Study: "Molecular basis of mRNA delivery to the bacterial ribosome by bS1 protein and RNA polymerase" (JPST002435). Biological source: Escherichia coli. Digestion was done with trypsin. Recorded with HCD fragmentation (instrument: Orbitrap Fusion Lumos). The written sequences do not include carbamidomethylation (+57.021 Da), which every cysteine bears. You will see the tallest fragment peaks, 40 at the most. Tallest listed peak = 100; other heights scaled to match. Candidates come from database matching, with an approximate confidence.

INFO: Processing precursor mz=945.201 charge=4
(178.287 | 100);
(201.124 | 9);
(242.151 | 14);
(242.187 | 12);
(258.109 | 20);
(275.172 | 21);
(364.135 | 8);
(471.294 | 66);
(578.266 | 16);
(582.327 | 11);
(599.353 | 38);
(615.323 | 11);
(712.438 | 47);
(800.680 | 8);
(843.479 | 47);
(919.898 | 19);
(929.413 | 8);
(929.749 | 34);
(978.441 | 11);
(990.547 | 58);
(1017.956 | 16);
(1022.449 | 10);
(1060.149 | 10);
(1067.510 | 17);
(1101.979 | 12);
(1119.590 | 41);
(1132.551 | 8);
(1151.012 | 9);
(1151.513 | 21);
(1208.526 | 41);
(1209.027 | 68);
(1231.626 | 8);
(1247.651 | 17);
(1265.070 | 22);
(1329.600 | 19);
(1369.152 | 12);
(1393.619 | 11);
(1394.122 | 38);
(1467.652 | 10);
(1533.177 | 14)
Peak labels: 275.172 -> y3, 471.294 -> y5, 599.353 -> y6, 712.438 -> y7, 843.479 -> y8, 990.547 -> y9, 1119.590 -> y10, 1247.651 -> y11, 578.266 -> b5, 1151.012 -> b21 2+, 1208.526 -> b22 2+, 1265.070 -> b23 2+, 1393.619 -> b25 2+, 201.124 -> y2-NH3, 582.327 -> y6-NH3, 615.323 -> y11-H2O 2+, 364.135 -> b3-H2O, 242.151 -> internal IQ, 258.109 -> internal QE, 1151.513 -> b21 2+ isotope, 1209.027 -> b22 2+ isotope, 1394.122 -> b25 2+ isotope
Proposed peptide: YSMPVPMM(ox)NIINGGEHADNNVDIQEFMIQPVGAK at M+2 [0.40]; YSMPVPM(ox)MNIINGGEHADNNVDIQEFMIQPVGAK at M+2 [0.40]
Too few site-determining ions to place the modification firmly.
Neutral mass: 3776.775 Da (M+2 peak)